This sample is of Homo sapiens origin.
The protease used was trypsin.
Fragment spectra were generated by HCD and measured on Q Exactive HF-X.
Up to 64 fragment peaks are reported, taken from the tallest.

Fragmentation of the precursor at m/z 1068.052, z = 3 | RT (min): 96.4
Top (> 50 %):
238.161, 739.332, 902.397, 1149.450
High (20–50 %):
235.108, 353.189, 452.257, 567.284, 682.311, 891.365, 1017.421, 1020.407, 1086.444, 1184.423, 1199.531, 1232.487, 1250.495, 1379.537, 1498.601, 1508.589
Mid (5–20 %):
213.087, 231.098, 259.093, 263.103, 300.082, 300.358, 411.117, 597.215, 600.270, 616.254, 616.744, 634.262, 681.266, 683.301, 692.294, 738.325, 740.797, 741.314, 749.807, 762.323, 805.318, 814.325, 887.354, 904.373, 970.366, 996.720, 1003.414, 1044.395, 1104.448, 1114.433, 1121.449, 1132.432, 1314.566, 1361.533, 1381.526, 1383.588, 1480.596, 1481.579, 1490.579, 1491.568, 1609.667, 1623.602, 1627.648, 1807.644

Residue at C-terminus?
The residue is arginine (R).

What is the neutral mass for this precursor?
Multiplying (m/z − 1.00728) by 3 gives a neutral mass of 3201.134 Da.

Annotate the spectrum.
238.161 [y2 +GR[Label:13C(6)]], 353.189 [y3 +D], 452.257 [y4 +V], 567.284 [y5 +D], 682.311 [y6 +D], 739.332 [y7 +G], 902.397 [y8 +Y], 1017.421 [y9 +D], 1184.423 [y10 +S[Phospho]], 263.103 [b2 +DF], 634.262 [b5 +FSH], 762.323 [b6 +Q], 891.365 [b7 +E], 1020.407 [b8 +E], 1149.450 [b9 +E], 1250.495 [b10 +T], 1379.537 [b11 +E], 1508.589 [b12 +E], 1623.602 [b13 +D], 1086.444 [y10-98], 1199.531 [y11-98], 600.270 [y11-98^2], 1314.566 [y12-98], 616.254 [b5-18], 1132.432 [b9-17], 1232.487 [b10-18], 616.744 [b10-18^2], 1361.533 [b11-18], 681.266 [b11-18^2], 1490.579 [b12-18], 1491.568 [b12-17], 1807.644 [b15-98], 235.108 [a2], 1121.449 [a9], 1480.596 [a12], 213.087 [internal-ET-18], 231.098 [internal-ET], 259.093 [internal-EE]

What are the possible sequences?
DFFSHQEEETEEDS[Phospho]DLS[Phospho]DYGDDVDGR[Label:13C(6)]
Estimated confidence: very high
Other contenders: none close

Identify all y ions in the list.
y2, y3, y4, y5, y6, y7, y8, y9 and y10.

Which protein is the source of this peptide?
Sorting nexin-25 (SNX25, Q9H3E2), residues 652 to 677.